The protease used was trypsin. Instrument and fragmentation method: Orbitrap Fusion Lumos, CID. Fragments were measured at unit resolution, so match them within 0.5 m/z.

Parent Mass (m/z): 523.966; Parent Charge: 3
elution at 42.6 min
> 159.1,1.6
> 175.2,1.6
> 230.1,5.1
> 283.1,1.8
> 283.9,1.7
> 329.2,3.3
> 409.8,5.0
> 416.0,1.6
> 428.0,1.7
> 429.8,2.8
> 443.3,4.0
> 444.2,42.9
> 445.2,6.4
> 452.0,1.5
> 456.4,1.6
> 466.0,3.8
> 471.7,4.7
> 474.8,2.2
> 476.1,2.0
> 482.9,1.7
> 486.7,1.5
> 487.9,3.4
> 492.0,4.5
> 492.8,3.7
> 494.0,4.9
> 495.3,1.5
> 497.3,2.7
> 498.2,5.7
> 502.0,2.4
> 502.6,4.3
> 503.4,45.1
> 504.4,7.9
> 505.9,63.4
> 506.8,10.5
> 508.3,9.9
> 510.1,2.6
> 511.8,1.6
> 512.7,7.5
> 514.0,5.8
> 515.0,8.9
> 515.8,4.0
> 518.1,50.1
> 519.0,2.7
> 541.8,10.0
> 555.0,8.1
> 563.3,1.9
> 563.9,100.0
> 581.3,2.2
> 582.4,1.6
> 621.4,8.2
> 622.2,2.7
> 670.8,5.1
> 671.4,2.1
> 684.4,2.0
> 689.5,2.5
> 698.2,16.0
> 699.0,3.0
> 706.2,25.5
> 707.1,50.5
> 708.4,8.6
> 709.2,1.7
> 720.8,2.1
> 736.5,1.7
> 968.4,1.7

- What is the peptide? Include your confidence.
    (tmt)-VDHSQNQK(tmt)R - probable, 90%

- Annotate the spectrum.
  329.2 [b1], 444.2 [b2], 445.2 [b2 iso1], 518.1 [prec-18^3+], 555.0 [y7-18^2+], 563.9 [y7^2+], 581.3 [b3], 621.4 [y8^2+], 698.2 [b8^2+]